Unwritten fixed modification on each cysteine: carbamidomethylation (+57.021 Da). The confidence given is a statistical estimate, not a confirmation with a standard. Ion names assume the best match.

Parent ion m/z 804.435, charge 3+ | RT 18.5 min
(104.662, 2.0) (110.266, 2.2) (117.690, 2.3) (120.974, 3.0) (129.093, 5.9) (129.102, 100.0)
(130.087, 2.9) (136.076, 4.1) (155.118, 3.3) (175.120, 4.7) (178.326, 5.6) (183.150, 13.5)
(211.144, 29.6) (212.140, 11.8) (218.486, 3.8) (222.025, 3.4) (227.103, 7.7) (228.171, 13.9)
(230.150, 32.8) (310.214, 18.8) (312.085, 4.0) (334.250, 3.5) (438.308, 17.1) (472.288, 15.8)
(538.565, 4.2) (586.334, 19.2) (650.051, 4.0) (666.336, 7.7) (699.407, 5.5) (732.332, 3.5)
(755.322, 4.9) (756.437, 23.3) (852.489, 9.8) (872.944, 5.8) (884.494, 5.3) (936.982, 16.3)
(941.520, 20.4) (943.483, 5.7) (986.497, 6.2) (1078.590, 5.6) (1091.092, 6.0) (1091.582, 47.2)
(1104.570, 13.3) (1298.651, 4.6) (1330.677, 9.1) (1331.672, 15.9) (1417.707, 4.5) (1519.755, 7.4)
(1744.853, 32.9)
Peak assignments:
mz,ion
175.120,y1 +R
472.288,y4 +PIS
586.334,y5 +N
699.407,y6 +I
756.437,y7 +G
884.494,y8 +Q
941.520,y9 +G
1104.570,y10 +Y
1330.677,y12 +PE
1417.707,y13 +S
1744.853,y16 +PQ[+0.9840]T
936.982,y17(2+) +K
986.497,y18(2+) +V
1091.582,y20(2+) +PI
230.150,b2 +TK
212.140,b2-18
183.150,internal-PI-28
211.144,internal-PI
227.103,internal-PQ[+0.9840]
228.171,internal-VK
310.214,internal-PIV
438.308,internal-KPIV
136.076,Y immonium
Candidate peptides:
#1 TKPIVKPQ[+0.9840]TSPEYGQGINPISR [85%]
#2 something else [15%]
Modifications: deamidation on Q8
Calculated mass: 2410.2856 Da
Bonds covered: 14 of 21
Protein's organism: Homo sapiens
Precursor neutral mass: 2410.283 Da
Residues whose order the peaks leave open: T1-K2, P3-I4, P7-T9, P11-E12, P19-S21

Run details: In terms of species, the sample is from Homo sapiens. Protease: trypsin. MS/MS acquired on Orbitrap Fusion Lumos.